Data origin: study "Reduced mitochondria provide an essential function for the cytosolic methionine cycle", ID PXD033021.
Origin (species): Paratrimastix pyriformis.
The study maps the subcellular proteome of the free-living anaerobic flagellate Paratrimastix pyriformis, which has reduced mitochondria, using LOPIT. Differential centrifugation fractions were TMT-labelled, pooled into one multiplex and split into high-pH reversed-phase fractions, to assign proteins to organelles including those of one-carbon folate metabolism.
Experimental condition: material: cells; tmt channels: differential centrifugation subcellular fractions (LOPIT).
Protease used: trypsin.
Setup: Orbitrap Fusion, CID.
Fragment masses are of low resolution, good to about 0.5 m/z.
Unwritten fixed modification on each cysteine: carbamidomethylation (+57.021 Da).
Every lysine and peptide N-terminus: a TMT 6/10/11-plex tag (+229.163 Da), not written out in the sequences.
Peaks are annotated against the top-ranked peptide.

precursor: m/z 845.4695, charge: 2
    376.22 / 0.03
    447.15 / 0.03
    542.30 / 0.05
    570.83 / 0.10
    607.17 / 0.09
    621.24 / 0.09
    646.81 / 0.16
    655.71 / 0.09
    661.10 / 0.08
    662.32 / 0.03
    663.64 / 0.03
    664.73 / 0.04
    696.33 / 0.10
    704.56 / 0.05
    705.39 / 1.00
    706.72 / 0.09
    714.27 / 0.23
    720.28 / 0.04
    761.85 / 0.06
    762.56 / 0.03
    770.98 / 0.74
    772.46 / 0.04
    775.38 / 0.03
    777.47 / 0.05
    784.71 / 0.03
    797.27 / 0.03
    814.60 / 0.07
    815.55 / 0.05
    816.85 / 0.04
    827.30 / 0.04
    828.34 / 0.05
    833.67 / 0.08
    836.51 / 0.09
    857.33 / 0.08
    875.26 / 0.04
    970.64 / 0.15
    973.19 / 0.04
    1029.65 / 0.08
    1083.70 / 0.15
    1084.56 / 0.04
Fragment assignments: [(607.17, "y6"), (720.28, "y7 +L"), (1029.65, "y10 +PVL"), (857.33, "b7"), (970.64, "b8 +L"), (1083.70, "b9 +L"), (376.22, "a2"), (836.51, "prec-H2O++"), (1084.56, "b9 13C")]
Top hit: SSGEAPVLLGTSVLM
Posterior probability: 90%
Other possibilities: n/a
PTMs: only the fixed ones
Chemical formula: C71[13C]4H129N16[15N]O24S
Species: Paratrimastix pyriformis
Neutral mass: 1688.924 Da
Stretches of unproven order: S1-A5, P6-V7, G10-M15